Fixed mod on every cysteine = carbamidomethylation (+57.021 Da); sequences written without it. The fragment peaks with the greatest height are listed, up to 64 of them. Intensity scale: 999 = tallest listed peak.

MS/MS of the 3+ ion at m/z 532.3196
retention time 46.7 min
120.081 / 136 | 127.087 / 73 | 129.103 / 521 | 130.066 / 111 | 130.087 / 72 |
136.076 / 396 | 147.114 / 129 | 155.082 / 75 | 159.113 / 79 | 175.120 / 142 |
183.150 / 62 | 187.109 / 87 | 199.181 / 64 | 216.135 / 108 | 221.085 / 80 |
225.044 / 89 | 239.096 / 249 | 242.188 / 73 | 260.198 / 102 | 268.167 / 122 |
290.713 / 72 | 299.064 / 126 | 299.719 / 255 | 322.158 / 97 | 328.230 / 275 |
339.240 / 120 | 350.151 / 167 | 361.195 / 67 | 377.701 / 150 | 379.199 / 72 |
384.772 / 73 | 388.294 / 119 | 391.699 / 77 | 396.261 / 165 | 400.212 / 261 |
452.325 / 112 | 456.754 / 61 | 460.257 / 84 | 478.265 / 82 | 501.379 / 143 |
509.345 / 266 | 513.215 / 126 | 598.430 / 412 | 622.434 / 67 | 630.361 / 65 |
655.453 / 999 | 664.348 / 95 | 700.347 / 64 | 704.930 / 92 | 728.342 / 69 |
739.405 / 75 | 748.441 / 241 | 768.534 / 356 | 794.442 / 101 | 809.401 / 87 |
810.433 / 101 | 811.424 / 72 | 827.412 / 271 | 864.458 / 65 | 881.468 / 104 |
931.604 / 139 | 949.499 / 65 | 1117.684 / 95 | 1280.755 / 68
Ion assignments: 147.114 is y1; 260.198 is y2; 388.294 is y3; 501.379 is y4; 598.430 is y5; 299.719 is y5 2+; 655.453 is y6; 328.230 is y6 2+; 768.534 is y7; 384.772 is y7 2+; 931.604 is y8; 1117.684 is y9; 1280.755 is y10; 704.930 is y11 2+; 748.441 is y12 2+; 187.109 is b2; 478.265 is b4; 664.348 is b5; 827.412 is b6; 129.103 is y1-H2O; 130.087 is y1-NH3; 242.188 is y2-H2O; 460.257 is b4-H2O; 809.401 is b6-H2O; 159.113 is a2; 127.087 is internal GP-CO; 155.082 is internal GP; 216.135 is internal SK; 268.167 is internal LGP; 322.158 is internal YW-CO; 339.240 is internal PLK; 350.151 is internal YW; 379.199 is internal SKY; 396.261 is internal GPLK; 452.325 is internal PLKI; 513.215 is internal YWY; 136.076 is Imm-Y
Peptide call: VSKYWYLGPLKIK 99%
PTMs: none; Intensity explained: 70%; From protein: Acylglycerol kinase, mitochondrial (AGK, Q53H12); Protein positions: 221-233; Order not shown by the fragments: none

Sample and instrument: The sample was taken from Homo sapiens. The digest was prepared with trypsin. Fragmentation was done with HCD.